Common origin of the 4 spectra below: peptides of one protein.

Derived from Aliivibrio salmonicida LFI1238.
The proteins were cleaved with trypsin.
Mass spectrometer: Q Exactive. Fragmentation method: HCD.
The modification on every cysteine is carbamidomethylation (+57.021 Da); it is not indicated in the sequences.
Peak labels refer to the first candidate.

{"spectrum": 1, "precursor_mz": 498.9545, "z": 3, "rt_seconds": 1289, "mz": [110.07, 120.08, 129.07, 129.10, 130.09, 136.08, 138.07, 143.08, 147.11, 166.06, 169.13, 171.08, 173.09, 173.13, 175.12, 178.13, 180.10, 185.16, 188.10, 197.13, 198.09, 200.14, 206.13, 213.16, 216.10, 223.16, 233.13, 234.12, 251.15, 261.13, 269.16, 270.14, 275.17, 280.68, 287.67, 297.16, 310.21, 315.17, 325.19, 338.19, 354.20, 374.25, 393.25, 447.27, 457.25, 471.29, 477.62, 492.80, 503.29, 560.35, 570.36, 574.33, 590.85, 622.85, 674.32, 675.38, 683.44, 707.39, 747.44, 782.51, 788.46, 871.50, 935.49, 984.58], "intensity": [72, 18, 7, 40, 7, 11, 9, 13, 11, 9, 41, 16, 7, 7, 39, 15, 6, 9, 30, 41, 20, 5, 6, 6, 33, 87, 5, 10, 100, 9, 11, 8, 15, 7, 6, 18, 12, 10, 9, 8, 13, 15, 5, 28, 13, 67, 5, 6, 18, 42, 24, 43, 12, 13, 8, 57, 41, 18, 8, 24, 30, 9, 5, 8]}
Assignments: 251.15 b2; 223.16 a2; 110.07 immonium H; 675.38 y6; 574.33 y5; 560.35 b5; 197.13 internal PV; 169.13 internal PV-CO; 175.12 y1; 788.46 y7; 447.27 b4; 503.29 y4; 707.39 b6; 374.25 y3; 457.25 internal PVLM(ox); 354.20 b6 2+; 622.85 y11 2+; 310.21 internal LPV; 590.85 y11-CH4SO 2+; 871.50 y8-CH4SO; 261.13 internal LM(ox); 185.16 internal VL-CO; 984.58 y9-CH4SO; 338.19 y6 2+; 280.68 b5 2+; 173.09 internal TA; 213.16 internal VL; 287.67 y5 2+; 477.62 p-CH4SO 3+; 233.13 internal LM(ox)-CO; 935.49 y8; 200.14 internal AK
Proposed sequence: HLPVLM(ox)ITAEAKR (0.99)

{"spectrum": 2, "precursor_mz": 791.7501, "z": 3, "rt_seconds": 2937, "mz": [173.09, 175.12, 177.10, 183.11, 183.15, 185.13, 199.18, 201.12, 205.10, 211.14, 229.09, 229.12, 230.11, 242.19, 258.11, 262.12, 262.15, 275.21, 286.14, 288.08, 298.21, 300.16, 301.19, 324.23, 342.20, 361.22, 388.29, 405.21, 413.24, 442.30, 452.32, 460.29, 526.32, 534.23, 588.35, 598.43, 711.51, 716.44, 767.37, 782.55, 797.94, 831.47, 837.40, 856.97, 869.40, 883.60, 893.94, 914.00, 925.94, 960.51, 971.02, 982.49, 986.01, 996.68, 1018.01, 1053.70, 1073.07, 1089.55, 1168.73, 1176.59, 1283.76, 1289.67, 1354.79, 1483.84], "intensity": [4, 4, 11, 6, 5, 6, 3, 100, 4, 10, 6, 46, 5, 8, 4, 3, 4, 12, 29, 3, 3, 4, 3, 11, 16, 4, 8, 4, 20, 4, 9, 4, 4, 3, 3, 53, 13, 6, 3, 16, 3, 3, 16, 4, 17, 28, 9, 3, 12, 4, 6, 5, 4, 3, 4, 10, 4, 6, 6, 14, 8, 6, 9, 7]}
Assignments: 201.12 a2; 598.43 y5; 229.12 b2; 286.14 b3; 883.60 y8; 782.55 y7; 711.51 y6; 275.21 y2; 177.10 internal GF-CO; 324.23 internal LPL; 211.14 internal LP; 1053.70 y10; 452.32 internal PLLK; 1354.79 y13; 242.19 internal LK; 388.29 y3; 1283.76 y12; 1483.84 y14; 185.13 internal AL; 1168.73 y11; 229.09 internal NN; 971.02 y18 2+; 183.15 internal LP-CO; 230.11 internal TQ; 205.10 internal GF; 173.09 internal TA; 442.30 y8 2+; 258.11 internal QE; 856.97 y16 2+; 1073.07 y20 2+; 262.12 internal FN; 996.68 y9; 288.08 internal DDG; 914.00 y17 2+; 797.94 y15-NH3 2+
Proposed sequence: DLGFNNTQEADDGLTALPLLKK (0.99)
Probable second peptide in the scan: DIIAILGM(ox)DELSEEDKQVVSR (3+, m/z 792.74): 175.12 y1; 262.15 y2; 342.20 b3; 361.22 y3; 413.24 b4; 460.29 y4; 526.32 b5; 588.35 y5; 716.44 y6; 831.47 y7; 960.51 y8; 1089.55 y9; 1176.59 y10; 1289.67 y11

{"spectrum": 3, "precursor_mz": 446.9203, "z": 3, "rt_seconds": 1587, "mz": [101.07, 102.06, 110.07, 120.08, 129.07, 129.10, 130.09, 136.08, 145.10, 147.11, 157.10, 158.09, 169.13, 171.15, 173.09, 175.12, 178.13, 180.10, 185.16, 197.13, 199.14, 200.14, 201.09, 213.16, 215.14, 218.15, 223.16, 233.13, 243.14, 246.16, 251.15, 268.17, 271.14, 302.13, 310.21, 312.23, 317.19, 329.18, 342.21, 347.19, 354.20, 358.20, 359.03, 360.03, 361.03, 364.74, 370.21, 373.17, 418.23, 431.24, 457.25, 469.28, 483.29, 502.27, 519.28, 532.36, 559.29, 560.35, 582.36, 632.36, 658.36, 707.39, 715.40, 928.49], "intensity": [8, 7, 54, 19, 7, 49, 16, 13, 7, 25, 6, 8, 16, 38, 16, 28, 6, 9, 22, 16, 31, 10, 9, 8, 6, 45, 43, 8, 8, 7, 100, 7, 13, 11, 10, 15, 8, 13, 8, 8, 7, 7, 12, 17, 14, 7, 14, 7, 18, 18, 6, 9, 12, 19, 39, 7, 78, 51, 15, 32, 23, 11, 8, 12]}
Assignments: 251.15 b2; 110.07 immonium H; 560.35 b5; 129.10 y1-H2O; 218.15 y2; 223.16 a2; 519.28 y5; 632.36 y6; 147.11 y1; 418.23 y4; 130.09 y1-NH3; 329.18 y3-H2O; 707.39 b6; 302.13 internal TAE; 310.21 internal LPV; 200.14 y2-H2O; 347.19 y3; 715.40 y7-CH4SO; 373.17 internal TAEA; 354.20 b6 2+; 532.36 a5; 102.06 immonium E; 457.25 internal PVLM(ox)
Proposed sequence: HLPVLM(ox)ITAEAK (0.99)
Probable second peptide in the scan: VVIVGGGVVGANAAR (3+, m/z 446.93): 175.12 y1; 199.14 b2; 246.16 y2; 312.23 b3; 317.19 y3; 431.24 y4; 502.27 y5; 559.29 y6; 582.36 b7; 658.36 y7; 928.49 y11

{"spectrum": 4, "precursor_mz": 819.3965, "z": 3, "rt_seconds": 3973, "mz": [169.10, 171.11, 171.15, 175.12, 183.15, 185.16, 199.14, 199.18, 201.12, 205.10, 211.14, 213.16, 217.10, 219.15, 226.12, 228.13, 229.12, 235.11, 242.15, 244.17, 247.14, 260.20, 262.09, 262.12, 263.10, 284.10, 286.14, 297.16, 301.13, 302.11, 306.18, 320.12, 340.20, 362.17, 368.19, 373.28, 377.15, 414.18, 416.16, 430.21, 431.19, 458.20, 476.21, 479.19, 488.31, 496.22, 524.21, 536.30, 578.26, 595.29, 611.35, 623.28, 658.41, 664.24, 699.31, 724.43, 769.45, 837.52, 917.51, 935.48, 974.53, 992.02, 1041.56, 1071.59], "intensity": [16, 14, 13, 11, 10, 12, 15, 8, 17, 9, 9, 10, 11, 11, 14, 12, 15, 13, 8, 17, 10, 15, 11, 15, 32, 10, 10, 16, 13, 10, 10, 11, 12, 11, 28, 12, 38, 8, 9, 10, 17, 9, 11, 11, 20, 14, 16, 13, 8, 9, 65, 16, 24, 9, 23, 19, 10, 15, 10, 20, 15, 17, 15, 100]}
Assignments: 1071.59 y10; 377.15 b4; 658.41 y6; 488.31 y4; 524.21 b5; 623.28 b6; 260.20 y2; 262.12 b3; 974.53 y9; 496.22 a5; 536.30 y10 2+; 373.28 y3; 320.12 internal GFD; 362.17 internal DFV; 286.14 internal GID; 430.21 internal MQGI; 917.51 y8; 769.45 y7-NH3; 416.16 internal DWN; 595.29 a6
Proposed sequence: GGFDFVVTDWNM(ox)PGMQGIDLLK (0.99)

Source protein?
Chemotaxis protein CheY-3 (cheY, B6EJB9).

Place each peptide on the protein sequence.
DLGFNNTQEADDGLTALPLLKK (22-43), GGFDFVVTDWNMPGMQGIDLLK (44-65), HLPVLMITAEAK (75-86), HLPVLMITAEAKR (75-87).

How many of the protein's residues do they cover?
57 of 122 residues, which is 47%.